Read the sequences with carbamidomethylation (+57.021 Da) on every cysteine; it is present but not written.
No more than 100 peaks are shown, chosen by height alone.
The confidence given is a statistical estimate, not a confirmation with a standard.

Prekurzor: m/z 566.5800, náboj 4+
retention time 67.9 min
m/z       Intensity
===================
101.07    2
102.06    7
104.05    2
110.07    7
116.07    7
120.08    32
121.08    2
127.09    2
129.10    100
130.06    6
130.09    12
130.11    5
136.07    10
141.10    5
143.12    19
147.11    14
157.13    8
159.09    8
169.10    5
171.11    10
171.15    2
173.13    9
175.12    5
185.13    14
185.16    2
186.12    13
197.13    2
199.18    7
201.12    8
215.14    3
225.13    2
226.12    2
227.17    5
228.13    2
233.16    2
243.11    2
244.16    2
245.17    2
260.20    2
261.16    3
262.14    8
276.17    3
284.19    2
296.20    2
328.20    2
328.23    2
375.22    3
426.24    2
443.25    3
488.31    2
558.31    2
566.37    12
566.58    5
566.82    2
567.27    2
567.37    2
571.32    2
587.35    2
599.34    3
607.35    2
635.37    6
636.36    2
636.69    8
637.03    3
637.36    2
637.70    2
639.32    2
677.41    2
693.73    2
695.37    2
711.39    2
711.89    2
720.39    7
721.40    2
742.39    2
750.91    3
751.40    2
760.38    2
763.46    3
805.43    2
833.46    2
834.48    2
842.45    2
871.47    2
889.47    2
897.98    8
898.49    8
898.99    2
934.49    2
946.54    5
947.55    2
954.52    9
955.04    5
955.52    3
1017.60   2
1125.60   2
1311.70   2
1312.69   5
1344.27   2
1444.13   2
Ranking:
#1 GKGILGNAIKWNFTKFLIDK (0.99)
PTMs: none | Molecular formula: C108H171N27O26 | Theoretical neutral mass: 2262.2889 Da | Mass error: +0.9 ppm | Explained intensity: 54% | Protein match: Phospholipid hydroperoxide glutathione peroxidase GPX4 (GPX4, P36969) | Protein positions: 153-172 | Taxon: Homo sapiens | Residues the ladder does not order: G1-K2, G3-I4, G6-I9, N12-T14
Identified fragments: y1-H2O at 129.10; immonium F at 120.08; y1 at 147.11; b2 at 186.12; y1-NH3 at 130.09; y16++ at 954.52; immonium W at 159.09; y15++ at 897.98; y2 at 262.14; y15++ isotope at 898.49; y16+++ at 636.69; y11++ at 720.39; y5 at 635.37; b2-NH3 at 169.10; precursor++++ at 566.58; y1-H2O isotope at 130.11; y3 at 375.22; y6 at 763.46; b14++ at 750.91; y16+++ isotope at 637.03; b3-NH3 at 226.12; GNA internal at 243.11; y11-NH3++ at 711.89; y10 at 1311.70; y11-H2O++ at 711.39; y15++ 2nd isotope at 898.99; y16+++ 3rd isotope at 637.70; GIL internal at 284.19; y15-NH3++ at 889.47; immonium F isotope at 121.08; b14-NH3++ at 742.39; y9 at 1125.60; y16+++ 2nd isotope at 637.36; b3-H2O at 225.13; y4 at 488.31

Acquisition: The biological material was derived from Homo sapiens. Proteins were proteolysed with trypsin. Precursors were fragmented using HCD.